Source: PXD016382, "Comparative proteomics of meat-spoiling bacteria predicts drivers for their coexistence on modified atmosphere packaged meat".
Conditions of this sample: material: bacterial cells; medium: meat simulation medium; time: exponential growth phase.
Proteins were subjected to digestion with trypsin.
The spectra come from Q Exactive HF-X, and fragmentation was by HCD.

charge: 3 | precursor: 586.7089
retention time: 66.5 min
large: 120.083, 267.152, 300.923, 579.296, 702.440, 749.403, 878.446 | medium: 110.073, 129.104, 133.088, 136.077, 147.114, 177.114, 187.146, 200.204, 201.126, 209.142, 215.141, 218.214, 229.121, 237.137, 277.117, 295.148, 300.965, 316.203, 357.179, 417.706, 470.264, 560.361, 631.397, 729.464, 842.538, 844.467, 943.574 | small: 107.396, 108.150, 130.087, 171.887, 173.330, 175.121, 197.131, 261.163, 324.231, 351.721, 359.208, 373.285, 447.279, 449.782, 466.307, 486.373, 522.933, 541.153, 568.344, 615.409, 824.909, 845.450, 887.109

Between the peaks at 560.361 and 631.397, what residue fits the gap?
The gap comes to 71.036. The residue that fits is alanine (A), residue mass 71.037.

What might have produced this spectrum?
* HVPLLAALTINELLIK (0.99)

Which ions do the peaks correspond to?
110.073 immonium H, 129.104 y1-H2O, 130.087 y1-NH3, 147.114 y1, 187.146 y3²⁺, 209.142 a2, 237.137 b2, 316.203 b6²⁺, 324.231 int(PLL), 351.721 b7²⁺, 357.179 int(INE), 373.285 y3, 447.279 b4, 449.782 b9-H2O²⁺, 466.307 int(PLLAA), 470.264 int(INEL), 486.373 y4, 560.361 b5, 615.409 y5, 631.397 b6, 702.440 b7, 729.464 y6, 842.538 y7, 943.574 y8
Probable co-eluting peptide: FFEGLGYSPR (2+), giving 175.121 y1, 295.148 b2, 359.208 y3, 579.296 y5, 749.403 y7, 878.446 y8